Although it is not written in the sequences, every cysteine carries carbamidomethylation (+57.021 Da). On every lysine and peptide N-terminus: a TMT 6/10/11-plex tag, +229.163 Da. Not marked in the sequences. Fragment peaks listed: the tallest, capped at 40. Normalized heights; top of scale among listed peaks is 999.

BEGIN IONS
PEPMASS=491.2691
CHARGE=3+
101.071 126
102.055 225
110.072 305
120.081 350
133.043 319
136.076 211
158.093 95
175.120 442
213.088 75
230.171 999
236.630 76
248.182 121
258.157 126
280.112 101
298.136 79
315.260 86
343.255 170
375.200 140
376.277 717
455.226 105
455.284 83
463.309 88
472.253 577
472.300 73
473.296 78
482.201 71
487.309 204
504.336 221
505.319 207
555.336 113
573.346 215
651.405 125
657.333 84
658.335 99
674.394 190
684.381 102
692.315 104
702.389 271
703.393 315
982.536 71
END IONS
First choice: LETELGQPAER
Chance of being right: 0.99
Modifications: only the fixed ones | Chemical formula: C60[13C]4H107N16[15N]O22 | Calculated monoisotopic mass: 1470.7881 Da | Error: -1.8 ppm | Bond coverage: 8 of 10 | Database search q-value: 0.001 | Organism: Homo sapiens | Measured neutral mass: 1470.785 Da
Matched peaks: 101.071 -> imm(Q), 102.055 -> imm(E), 158.093 -> y1-17, 175.120 -> y1, 230.171 -> tag ion, 236.630 -> y4(2+), 315.260 -> a1, 343.255 -> b1, 375.200 -> y3, 455.226 -> y4-17, 472.253 -> y4, 472.300 -> b2, 555.336 -> b3-18, 573.346 -> b3, 657.333 -> y6, 674.394 -> a4, 684.381 -> b4-18, 702.389 -> b4, 982.536 -> b7-18

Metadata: Species sampled: Homo sapiens. Recorded for this sample: strain: iPSC line with NKX2-1 GFP and SFTPC tdTomato reporters; material: iPSC-derived alveolar epithelial type 2 cells; genotype: doxycycline-inducible KRAS G12D in AAVS1; extract: whole proteome; tmt mix: doxycycline vs vehicle. Digest: trypsin. Measurements were performed with Q Exactive HF-X as the instrument. These are deconvoluted peaks, so an ion of higher charge, the precursor included, can appear at its 1+ m/z.